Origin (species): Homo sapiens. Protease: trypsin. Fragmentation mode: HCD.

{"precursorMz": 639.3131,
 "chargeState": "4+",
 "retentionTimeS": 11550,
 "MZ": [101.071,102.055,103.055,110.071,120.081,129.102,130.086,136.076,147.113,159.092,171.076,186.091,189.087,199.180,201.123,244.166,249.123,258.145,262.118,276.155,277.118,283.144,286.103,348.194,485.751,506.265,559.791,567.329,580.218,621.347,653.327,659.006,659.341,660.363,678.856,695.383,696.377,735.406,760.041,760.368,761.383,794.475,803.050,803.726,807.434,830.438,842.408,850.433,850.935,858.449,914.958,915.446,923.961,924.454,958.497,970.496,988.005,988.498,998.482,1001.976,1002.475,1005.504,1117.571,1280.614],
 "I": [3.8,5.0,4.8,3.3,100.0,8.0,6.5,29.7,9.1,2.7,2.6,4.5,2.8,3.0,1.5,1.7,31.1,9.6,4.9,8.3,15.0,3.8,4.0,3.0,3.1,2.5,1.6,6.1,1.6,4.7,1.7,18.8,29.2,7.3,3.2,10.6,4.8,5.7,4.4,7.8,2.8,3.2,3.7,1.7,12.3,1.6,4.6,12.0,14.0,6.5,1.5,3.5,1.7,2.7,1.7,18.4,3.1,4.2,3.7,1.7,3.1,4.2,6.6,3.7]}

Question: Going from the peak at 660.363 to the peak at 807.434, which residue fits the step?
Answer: Subtraction gives 147.071, which matches the residue mass of phenylalanine (F) (147.068).

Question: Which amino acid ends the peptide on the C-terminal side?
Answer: Lysine [K].

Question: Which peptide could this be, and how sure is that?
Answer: FESTDPREALQYFYFLRDEK
Confidence: very high

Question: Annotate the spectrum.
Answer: {"immonium Q": 101.071, "immonium E": 102.055, "immonium F": 120.081, "y1-H2O+": 129.102, "y1-NH3+": 130.086, "immonium Y": 136.076, "y1+": 147.113, "int. ST-H2O": 171.076, "int. ST": 189.087, "a2+": 249.123, "y2-H2O+": 258.145, "y2+": 276.155, "b2+": 277.118, "y7++": 485.751, "b5+": 580.218, "y15+++": 659.006, "y15+++ isotope": 659.341, "y5+": 660.363, "int. PREALQ": 695.383, "y18+++": 760.041, "b18+++": 760.368, "y11++": 761.383, "y19+++": 803.050, "y6+": 807.434, "y7+": 970.496, "y15++": 988.005, "y8+": 1117.571, "y9+": 1280.614}

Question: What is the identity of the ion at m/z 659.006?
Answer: The peak at m/z 659.006 is the ion y15+++, which here means the last 15 residues (PREALQYFYFLRDEK), charge 3+.

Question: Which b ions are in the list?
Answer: b2, b5 and b18.